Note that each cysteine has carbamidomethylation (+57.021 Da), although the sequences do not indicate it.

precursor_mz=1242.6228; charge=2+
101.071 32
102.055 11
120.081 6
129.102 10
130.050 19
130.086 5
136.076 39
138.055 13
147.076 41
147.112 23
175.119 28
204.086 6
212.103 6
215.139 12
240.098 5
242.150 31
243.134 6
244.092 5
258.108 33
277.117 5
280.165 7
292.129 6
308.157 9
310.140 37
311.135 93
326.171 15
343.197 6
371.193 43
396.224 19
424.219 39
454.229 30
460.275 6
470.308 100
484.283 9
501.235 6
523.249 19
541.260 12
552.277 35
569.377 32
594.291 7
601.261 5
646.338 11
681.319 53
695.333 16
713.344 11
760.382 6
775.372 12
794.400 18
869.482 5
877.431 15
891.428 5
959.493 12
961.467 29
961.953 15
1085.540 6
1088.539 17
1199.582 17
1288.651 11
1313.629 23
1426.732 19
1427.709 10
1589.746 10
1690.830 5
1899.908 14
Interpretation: [Gln->pyro-Glu]-QAQLQELTYLNGGSENADVPVVR (very strong)
Modified residues: cyclisation to pyroglutamate on the N-terminus; Elemental formula: C107H170N30O38; Theoretical neutral mass: 2483.2292 Da; Precursor mass error: +0.7 ppm; Share of listed intensity explained: 58%; Cleavages seen: 11 of 22; Protein match: KH domain-containing, RNA-binding, signal transduction-associated protein 3 (KHDRBS3, O75525); Position in protein: 165-187; Order not fixed by the main ion series: Q1-Q3, T8-Y9, N11-E15, N16-D18, P20-V22
Marked peaks: 101.071 imm(Q), 102.055 imm(E), 136.076 imm(Y), 175.119 y1, 215.139 int LT, 240.098 int QE-H2O, 242.150 int QL, 243.134 int EL, 244.092 int EN, 258.108 int QE, 311.135 b3, 371.193 int LQE, 396.224 a4, 424.219 b4, 470.308 y4, 552.277 b5, 569.377 y5, 681.319 b6, 794.400 b7, 869.482 y8, 877.431 b8-H2O, 1313.629 y13, 1426.732 y14, 1690.830 y16

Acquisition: Sample from Homo sapiens. Digest: trypsin. Fragment ions were generated by HCD.